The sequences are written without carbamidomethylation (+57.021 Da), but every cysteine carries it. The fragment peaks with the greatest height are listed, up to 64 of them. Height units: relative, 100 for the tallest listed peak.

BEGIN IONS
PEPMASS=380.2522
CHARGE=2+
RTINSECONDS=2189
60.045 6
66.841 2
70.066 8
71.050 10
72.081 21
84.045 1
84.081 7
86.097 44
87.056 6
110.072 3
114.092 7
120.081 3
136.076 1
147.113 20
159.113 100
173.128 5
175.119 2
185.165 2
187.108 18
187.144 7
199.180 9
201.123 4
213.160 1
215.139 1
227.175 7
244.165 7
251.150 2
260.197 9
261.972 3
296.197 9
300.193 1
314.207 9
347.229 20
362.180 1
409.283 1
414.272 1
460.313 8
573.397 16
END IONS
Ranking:
1) SVLISLK (confidence 0.98)
Elemental formula: C35H66N8O10
Explained intensity: 83%
Ions assigned:
a1	60.045
Imm-V	72.081
Imm-K-NH3	84.081
Imm-L/I	86.097
y1	147.113
a2	159.113
int IS-CO	173.128
int VL-CO	185.165
b2	187.108
int LI-CO	199.180
int IS	201.123
int VL	213.160
int LI	227.175
y2	260.197
int LIS-H2O	296.197
b3	300.193
int LIS	314.207
y3	347.229
y4	460.313
y5	573.397

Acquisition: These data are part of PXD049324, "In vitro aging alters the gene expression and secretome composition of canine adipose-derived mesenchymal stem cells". The sample derives from Canis lupus familiaris. The study asks how in vitro aging (serial passaging) of canine adipose-derived mesenchymal stem cells changes their gene expression and secretome. Conditioned serum-free medium was collected from cells of six donors at passages 3 and 6 and analysed by LC-MS/MS proteomics. Proteins were subjected to digestion with trypsin. Instrument for these spectra: Q Exactive Plus.